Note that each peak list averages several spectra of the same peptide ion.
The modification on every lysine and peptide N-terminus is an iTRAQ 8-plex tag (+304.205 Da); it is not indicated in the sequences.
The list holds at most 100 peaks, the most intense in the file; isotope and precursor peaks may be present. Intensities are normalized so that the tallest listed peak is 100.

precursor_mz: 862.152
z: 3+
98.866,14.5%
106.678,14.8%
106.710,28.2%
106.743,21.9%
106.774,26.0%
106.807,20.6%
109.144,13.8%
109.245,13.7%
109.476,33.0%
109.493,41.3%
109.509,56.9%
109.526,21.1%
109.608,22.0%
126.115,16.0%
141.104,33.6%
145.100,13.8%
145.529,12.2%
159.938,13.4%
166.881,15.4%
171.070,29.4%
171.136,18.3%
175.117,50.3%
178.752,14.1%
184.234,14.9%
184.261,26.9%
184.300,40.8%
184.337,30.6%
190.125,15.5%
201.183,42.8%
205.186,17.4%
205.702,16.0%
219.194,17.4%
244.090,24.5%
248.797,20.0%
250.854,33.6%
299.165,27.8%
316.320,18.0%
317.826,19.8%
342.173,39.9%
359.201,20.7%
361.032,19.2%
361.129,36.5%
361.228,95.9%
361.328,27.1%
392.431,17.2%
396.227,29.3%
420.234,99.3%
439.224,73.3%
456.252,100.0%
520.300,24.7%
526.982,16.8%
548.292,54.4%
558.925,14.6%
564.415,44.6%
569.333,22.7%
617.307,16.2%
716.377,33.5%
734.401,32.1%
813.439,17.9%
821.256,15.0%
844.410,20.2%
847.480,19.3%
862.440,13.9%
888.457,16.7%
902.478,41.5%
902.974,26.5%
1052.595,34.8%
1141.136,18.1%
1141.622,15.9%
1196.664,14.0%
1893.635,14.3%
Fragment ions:
175.117,y1
359.201,y3
456.252,y4
569.333,y5
1052.595,y10
420.234,b1
548.292,b2
734.401,b4
847.480,b5
902.478,b14^2
342.173,y3-NH3
439.224,y4-NH3
716.377,b4-H2O
1196.664,b20-H2O^2
520.300,a2
244.090,internal GDA
902.974,b14^2 iso1
Likeliest peptide: DQVSIIPFRGDAAEVLLPPSR
Estimated confidence: near certain
Molecular formula: C109[13C]7H190N31[15N]O34 | Intensity explained: 36% | Stretches of unproven order: V3-S4, I6-D11, A12-E14, V15-L16, P19-S20

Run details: Derived from Arabidopsis thaliana. Ion dissociation was performed by HCD.